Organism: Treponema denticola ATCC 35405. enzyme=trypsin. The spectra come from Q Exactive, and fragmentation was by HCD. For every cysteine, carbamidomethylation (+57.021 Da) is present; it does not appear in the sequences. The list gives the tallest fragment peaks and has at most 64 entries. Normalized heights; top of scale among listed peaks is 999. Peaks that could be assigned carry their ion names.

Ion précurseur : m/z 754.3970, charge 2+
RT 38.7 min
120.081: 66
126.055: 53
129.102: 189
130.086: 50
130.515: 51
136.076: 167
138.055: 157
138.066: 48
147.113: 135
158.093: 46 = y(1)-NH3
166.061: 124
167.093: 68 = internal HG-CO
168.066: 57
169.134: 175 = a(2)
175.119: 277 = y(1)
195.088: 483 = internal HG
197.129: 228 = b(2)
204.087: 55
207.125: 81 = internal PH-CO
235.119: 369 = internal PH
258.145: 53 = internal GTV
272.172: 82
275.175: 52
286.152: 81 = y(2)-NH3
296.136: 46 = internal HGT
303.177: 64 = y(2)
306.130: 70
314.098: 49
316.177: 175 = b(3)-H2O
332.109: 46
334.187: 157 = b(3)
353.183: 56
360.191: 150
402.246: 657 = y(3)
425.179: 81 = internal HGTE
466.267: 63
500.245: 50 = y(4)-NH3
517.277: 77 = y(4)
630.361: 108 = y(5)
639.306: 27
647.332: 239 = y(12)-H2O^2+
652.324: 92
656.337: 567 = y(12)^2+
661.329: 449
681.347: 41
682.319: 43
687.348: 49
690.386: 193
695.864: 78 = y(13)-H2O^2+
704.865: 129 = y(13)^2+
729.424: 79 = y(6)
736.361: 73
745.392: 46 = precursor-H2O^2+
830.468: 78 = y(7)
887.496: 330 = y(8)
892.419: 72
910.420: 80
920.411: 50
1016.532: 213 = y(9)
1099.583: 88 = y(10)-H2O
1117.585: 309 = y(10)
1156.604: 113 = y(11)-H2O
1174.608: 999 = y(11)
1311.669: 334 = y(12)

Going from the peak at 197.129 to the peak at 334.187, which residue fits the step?
The residue mass of histidine (H) is 137.059, which matches the gap of 137.058.

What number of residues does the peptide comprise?
Residue count: 14.

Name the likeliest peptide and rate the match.
VPHGTEGTVIDVQR
How sure: 99%
Competing matches: none in contention

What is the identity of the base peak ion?
m/z 1174.608 is due to y(11), that is, the last 11 residues (GTEGTVIDVQR), charge 1+.

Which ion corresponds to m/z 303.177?
m/z 303.177 is identified as y(2), representing the last 2 residues (QR), charge 1+.